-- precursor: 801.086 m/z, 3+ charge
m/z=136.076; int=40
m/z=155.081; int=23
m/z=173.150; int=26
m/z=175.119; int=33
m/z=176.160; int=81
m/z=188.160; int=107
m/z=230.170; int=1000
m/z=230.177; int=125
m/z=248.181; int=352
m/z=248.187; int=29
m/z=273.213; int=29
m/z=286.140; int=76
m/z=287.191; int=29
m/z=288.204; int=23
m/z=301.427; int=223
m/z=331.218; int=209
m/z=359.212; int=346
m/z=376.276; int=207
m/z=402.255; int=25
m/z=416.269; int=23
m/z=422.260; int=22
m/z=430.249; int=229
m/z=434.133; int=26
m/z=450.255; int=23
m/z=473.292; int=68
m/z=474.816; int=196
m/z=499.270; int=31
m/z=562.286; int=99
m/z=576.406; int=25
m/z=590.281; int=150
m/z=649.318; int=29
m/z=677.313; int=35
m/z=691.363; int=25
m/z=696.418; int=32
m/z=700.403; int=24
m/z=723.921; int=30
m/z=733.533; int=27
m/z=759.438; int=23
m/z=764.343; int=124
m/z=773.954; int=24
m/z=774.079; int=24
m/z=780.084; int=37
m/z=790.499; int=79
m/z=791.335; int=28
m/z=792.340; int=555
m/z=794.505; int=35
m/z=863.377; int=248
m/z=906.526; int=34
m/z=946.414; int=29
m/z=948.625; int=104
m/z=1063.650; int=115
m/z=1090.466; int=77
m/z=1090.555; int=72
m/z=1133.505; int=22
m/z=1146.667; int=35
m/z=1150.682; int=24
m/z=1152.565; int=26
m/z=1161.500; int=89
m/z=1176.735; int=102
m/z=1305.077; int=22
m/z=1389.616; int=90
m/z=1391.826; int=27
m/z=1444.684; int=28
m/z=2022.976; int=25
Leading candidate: (+229.16)-EAC(+57.02)SDAM(+15.99)SGAIDTNK(+229.16)K(+229.16), firm
Share of listed intensity explained: 67% | Bonds covered: 12 of 15 | Taxon: Mus musculus | Observed mass: 2400.236 Da
Ions assigned: 376.28 = y1; 733.53 = y2; 948.63 = y4; 474.82 = y4 2+; 1063.65 = y5; 1176.74 = y6; 1391.83 = y9; 696.42 = y9 2+; 359.21 = b1; 430.25 = b2; 590.28 = b3; 677.31 = b4; 792.34 = b5; 863.38 = b6; 946.41 = b7-CH4SO; 1090.47 = b9-CH4SO; 1161.50 = b10-CH4SO; 1389.62 = b12-CH4SO; 331.22 = a1; 402.26 = a2; 562.29 = a3; 649.32 = a4; 764.34 = a5; 434.13 = int AC(+57.02)SD; 230.17 = tag ion

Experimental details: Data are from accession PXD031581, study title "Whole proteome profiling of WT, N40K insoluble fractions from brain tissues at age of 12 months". The origin of the sample is Mus musculus. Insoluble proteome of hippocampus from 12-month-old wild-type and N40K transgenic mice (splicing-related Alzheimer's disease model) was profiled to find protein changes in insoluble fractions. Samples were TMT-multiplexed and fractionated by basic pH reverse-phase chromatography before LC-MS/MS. Sample conditions: run type: fraction series; material: hippocampus; time: 12 months of age; extract: RIPA-insoluble fraction (8 M urea, 2% SDS); tmt mix: wild type and N40K transgenic; fraction: 33. The enzyme used for digestion was trypsin. Data were collected with HCD fragmentation on Q Exactive HF.